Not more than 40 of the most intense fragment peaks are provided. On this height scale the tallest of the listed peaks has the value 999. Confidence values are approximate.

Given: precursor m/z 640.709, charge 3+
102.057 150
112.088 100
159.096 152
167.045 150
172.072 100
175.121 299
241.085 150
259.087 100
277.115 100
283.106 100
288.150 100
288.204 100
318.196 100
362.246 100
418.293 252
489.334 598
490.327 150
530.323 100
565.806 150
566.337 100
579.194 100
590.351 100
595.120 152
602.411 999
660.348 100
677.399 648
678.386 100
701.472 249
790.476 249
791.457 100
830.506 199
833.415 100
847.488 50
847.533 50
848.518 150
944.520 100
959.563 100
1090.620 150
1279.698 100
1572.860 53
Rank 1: (+304.21)-LALVEENGIFELLR
Probability correct: 0.99
Could also be: none in contention
Modifications: an iTRAQ 8-plex tag on the N-terminus
Chemical formula: C81[13C]7H146N21[15N]O25
Calculated mass: 1919.1035 Da
Explained intensity: 61%
Cleavages seen: 12 of 13
Measured neutral mass: 1919.105 Da
Fragment assignments:
102.057 150 ?
112.088 100 imm. R-NH3
159.096 152 ?
167.045 150 ?
172.072 100 int(NG)
175.121 299 y1
241.085 150 ?
259.087 100 ?
277.115 100 int(FE)
283.106 100 ?
288.150 100 ?
288.204 100 y2
318.196 100 ?
362.246 100 ?
418.293 252 b1
489.334 598 b2
490.327 150 ?
530.323 100 y4
565.806 150 ?
566.337 100 ?
579.194 100 ?
590.351 100 ?
595.120 152 ?
602.411 999 b3
660.348 100 ?
677.399 648 y5
678.386 100 ?
701.472 249 b4
790.476 249 y6
791.457 100 ?
830.506 199 b5
833.415 100 ?
847.488 50 y7
847.533 50 ?
848.518 150 ?
944.520 100 y8-NH3
959.563 100 b6
1090.620 150 ?
1279.698 100 ?
1572.860 53 ?

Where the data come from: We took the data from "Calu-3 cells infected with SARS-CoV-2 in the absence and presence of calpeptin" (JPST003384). Organism: Homo sapiens. Cleaved with trypsin. These spectra were measured on TripleTOF 5600.